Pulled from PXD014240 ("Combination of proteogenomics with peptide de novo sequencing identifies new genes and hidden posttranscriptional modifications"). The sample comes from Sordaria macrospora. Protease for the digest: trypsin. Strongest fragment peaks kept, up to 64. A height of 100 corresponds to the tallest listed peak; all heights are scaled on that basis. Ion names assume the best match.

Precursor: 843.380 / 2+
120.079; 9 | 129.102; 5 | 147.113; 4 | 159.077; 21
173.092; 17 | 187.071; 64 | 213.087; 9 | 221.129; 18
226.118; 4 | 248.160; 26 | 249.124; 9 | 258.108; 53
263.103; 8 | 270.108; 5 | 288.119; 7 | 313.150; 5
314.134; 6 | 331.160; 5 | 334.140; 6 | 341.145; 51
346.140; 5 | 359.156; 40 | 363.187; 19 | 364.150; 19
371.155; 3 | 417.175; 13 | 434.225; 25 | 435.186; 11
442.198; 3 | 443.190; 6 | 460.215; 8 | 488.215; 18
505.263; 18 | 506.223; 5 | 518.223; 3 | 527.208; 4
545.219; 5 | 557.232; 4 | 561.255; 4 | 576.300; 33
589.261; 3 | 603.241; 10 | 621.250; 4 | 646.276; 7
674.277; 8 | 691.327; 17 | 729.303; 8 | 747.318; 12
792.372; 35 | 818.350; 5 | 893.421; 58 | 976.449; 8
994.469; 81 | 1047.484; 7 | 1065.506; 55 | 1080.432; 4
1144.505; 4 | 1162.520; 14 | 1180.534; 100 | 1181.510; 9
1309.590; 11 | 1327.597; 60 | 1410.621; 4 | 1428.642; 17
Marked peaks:
y1 +K: 147.113
y2 +T: 248.160
y3 +D: 363.187
y4 +A: 434.225
y5 +A: 505.263
y6 +A: 576.300
y7 +D: 691.327
y8 +T: 792.372
y9 +T: 893.421
y10 +T: 994.469
y11 +A: 1065.506
y12 +D: 1180.534
y13 +F: 1327.597
y14 +T: 1428.642
b2 +DA: 187.071
b3 +A: 258.108
b4 +T: 359.156
b5 +F: 506.223
b6 +D: 621.250
y1-H2O: 129.102
y10-H2O: 976.449
y12-H2O: 1162.520
y13-H2O: 1309.590
b4-H2O: 341.145
b5-H2O: 488.215
b6-H2O: 603.241
b7-H2O: 674.277
a2: 159.077
a4: 331.160
internal AT: 173.092
internal TF-CO: 221.129
internal TF: 249.124
internal FD: 263.103
internal DAT-H2O: 270.108
internal DAT: 288.119
internal FDA: 334.140
internal TFD-H2O: 346.140
internal TFD: 364.150
internal ATFD: 435.186
Imm-F: 120.079
Proposed peptides:
  DAATFDATTTDAAADTK [99%]
PTMs: none | Monoisotopic mass: 1684.7428 Da | Intensity explained: 87% | Backbone bonds with an ion: 15 of 16 | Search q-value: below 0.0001 | Residues the ladder does not order: D1-A2